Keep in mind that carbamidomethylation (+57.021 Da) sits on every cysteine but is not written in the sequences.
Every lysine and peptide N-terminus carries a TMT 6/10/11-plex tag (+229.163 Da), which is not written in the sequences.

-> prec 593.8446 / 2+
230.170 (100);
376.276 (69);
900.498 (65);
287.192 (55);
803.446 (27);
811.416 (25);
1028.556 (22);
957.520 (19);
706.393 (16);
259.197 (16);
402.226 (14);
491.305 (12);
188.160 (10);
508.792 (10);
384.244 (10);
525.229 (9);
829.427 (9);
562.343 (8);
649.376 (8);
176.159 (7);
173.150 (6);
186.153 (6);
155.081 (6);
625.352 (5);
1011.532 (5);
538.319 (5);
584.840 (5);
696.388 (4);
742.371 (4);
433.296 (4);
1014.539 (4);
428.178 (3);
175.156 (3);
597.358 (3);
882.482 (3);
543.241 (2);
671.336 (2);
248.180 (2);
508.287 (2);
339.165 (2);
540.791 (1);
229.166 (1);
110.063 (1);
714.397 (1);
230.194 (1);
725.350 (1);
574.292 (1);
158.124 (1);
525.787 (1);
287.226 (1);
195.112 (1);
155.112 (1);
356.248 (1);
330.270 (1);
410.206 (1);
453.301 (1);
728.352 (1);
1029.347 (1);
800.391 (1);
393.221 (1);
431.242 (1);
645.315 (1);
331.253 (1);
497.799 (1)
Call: GPPGSADK (near certain, 99%)
Mods: only the fixed ones | Formula: C46[13C]8H89N11[15N]2O16 | Precursor error: -1.1 ppm | Explained intensity: 77% | Bonds covered: 7 of 7 | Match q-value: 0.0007 | From protein: Exosome RNA helicase MTR4 (MTREX, P42285) | Location: 36-43 | Protein's organism: Homo sapiens | Observed mass: 1185.675 Da | Residues whose order the peaks leave open: none
Fragment ions: 155.081 [internal-PG]; 195.112 [internal-PP]; 230.170 [intact tag]; 259.197 [a1]; 287.192 [b1]; 339.165 [internal-PPGS]; 356.248 [a2]; 376.276 [y1]; 384.244 [b2]; 393.221 [y6-H2O^2]; 402.226 [y6^2]; 410.206 [internal-PPGSA]; 428.178 [internal-PGSAD]; 453.301 [a3]; 491.305 [y2]; 525.229 [internal-PPGSAD]; 538.319 [b4]; 562.343 [y3]; 584.840 [precursor-H2O^2]; 597.358 [a5]; 625.352 [b5]; 649.376 [y4]; 696.388 [b6]; 706.393 [y5]; 803.446 [y6]; 811.416 [b7]; 882.482 [y7-H2O]; 900.498 [y7]

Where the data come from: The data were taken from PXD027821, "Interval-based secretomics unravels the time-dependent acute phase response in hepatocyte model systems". Sample from Homo sapiens. Conditions of this sample: material: secretome (cell culture supernatant). Peptides were generated by digestion with trypsin. Instrument: Q Exactive.